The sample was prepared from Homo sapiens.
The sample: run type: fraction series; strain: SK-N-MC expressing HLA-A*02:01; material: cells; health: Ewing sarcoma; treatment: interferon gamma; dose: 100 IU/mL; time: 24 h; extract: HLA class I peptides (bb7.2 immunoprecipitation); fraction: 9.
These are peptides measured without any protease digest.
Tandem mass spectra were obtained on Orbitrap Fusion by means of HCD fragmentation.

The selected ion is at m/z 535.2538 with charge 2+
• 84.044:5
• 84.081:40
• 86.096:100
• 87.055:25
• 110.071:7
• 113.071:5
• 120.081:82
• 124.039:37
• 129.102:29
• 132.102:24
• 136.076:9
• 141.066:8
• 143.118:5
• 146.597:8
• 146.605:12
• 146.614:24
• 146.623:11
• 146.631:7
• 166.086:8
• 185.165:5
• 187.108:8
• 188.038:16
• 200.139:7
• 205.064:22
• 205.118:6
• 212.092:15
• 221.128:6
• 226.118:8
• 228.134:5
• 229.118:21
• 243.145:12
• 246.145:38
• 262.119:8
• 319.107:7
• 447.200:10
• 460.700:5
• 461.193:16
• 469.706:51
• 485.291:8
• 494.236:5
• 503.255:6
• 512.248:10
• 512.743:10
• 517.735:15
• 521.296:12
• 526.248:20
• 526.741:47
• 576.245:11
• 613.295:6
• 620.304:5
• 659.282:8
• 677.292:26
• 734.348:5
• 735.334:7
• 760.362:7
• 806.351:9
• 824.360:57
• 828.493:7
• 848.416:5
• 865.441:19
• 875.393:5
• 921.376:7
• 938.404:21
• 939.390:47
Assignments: 132.102: y1+ +L, 246.145: y2+ +N, 865.441: y7+, 205.064: b2+ +GM(+15.99), 319.107: b3+ +N, 447.200: b4+ +K, 576.245: b5+ +E, 677.292: b6+ +T, 824.360: b7+ +F, 938.404: b8+ +N, 469.706: b8++, 228.134: y2-H2O+, 229.118: y2-NH3+, 848.416: y7-NH3+, 141.066: b2-CH4SO+, 512.248: b5-CH4SO+, 613.295: b6-CH4SO+, 659.282: b6-H2O+, 760.362: b7-CH4SO+, 806.351: b7-H2O+, 921.376: b8-NH3+, 460.700: b8-H2O++, 461.193: b8-NH3++, 503.255: prec-CH4SO++, 526.248: prec-H2O++, 526.741: prec-NH3++, 243.145: int NK, 262.119: int FN, 84.044: E-H2O immonium, 84.081: K-NH3 immonium, 86.096: L/I immonium, 87.055: N immonium, 120.081: F immonium
Proposed sequence: GM(+15.99)NKETFNL
Est. probability: 99%
Modifications: oxidation on M2
Formula: C45H72N12O16S
Error: +1.9 ppm
Intensity explained: 67%
Cleavages seen: 7 of 8
Protein match: T-complex protein 11-like protein 2 (TCP11L2, Q8N4U5)
Location: 377-385
Species: Homo sapiens
Stretches of unproven order: G1-M2